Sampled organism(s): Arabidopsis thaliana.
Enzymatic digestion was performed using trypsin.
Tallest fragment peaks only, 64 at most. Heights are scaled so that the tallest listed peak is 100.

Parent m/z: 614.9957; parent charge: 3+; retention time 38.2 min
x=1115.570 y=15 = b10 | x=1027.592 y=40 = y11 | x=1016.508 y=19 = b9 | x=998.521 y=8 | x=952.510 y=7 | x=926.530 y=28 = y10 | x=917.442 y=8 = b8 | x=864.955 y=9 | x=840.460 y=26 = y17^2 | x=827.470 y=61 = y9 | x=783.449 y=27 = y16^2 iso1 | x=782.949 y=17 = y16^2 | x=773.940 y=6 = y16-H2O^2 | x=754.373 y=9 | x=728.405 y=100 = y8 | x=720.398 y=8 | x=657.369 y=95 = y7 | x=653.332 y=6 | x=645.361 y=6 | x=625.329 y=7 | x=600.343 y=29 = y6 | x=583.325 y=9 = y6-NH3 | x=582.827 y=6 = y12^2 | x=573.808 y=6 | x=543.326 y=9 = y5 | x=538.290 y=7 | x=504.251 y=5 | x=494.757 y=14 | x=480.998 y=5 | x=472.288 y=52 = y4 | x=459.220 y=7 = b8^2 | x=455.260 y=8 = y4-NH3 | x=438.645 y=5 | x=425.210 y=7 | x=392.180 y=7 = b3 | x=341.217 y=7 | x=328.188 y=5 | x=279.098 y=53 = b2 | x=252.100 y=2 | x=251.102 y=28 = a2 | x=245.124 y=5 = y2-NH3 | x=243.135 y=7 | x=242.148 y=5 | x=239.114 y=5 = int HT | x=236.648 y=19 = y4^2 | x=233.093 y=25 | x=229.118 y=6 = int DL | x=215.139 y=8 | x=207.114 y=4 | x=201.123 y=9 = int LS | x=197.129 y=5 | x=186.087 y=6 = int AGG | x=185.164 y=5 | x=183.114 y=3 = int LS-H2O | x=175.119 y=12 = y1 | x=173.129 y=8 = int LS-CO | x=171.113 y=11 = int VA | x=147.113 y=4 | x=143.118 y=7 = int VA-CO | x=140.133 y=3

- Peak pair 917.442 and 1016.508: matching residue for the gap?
  Peak-to-peak difference 99.066; matches valine (V), residue mass 99.068.

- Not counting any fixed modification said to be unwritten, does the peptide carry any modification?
  None.

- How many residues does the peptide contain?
  It contains 18 residues.

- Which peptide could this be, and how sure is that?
  YDLSSLHTVVAGGAPLSR
Match confidence: very strong
Runners-up: -

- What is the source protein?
  4-coumarate--CoA ligase-like 2 (4CLL2, Q84P25), residues 325 to 342; it is shared, with other genes numbering 3.

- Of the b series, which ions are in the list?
  b2, b3, b8, b9 and b10.

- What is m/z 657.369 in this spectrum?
  m/z 657.369 corresponds to y7, i.e. the last 7 residues (GGAPLSR), charge 1+.

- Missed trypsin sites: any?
  The peptide contains none.